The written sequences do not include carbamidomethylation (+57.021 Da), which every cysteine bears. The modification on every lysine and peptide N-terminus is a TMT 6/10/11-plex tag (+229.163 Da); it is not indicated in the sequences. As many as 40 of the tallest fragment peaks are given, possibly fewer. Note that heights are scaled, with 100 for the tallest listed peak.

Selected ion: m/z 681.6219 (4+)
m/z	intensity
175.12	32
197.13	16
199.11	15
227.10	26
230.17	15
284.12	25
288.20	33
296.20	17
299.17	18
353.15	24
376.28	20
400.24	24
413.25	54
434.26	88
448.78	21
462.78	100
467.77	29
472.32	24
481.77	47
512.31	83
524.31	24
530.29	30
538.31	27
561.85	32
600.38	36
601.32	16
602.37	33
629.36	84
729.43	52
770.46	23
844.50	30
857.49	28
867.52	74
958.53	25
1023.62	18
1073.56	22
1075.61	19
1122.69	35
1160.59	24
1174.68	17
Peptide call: YHVPVVVVPEGSASDTQEQAILR
P(correct): 99%
Modifications: only the fixed ones | Share of listed intensity explained: 61% | Bonds covered: 15 of 22 | Measured neutral mass: 2722.458 Da | Order not shown by the fragments: Y1-H2, P4-V5, P9-A13, A20-I21
Fragment ions: 175.12 y1, 197.13 int VP, 199.11 int PE-CO, 227.10 int PE, 230.17 tag ion, 284.12 int PEG, 288.20 y2, 296.20 int VPV, 413.25 b5++, 462.78 b6++, 472.32 y4, 512.31 b7++, 530.29 b2, 561.85 b8++, 600.38 y5, 629.36 b3, 729.43 y6, 857.49 y7, 958.53 y8, 1023.62 b7, 1073.56 y9, 1122.69 b8, 1160.59 y10
Probable second peptide in the scan: YLHVGYIVPPAPEK (3+, m/z 681.07): 376.28 y1, 602.37 y3, 770.46 y5, 867.52 y6, 1075.61 b7, 1174.68 b8

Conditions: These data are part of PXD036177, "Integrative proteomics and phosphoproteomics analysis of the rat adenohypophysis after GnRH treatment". Taxon: Rattus norvegicus. Conditions of this sample: material: adenohypophysis; multiplexed conditions: negative control and GnRH (gonadorelin) treated. Protease for the digest: trypsin. MS instrument: Q Exactive HF | fragmentation: HCD.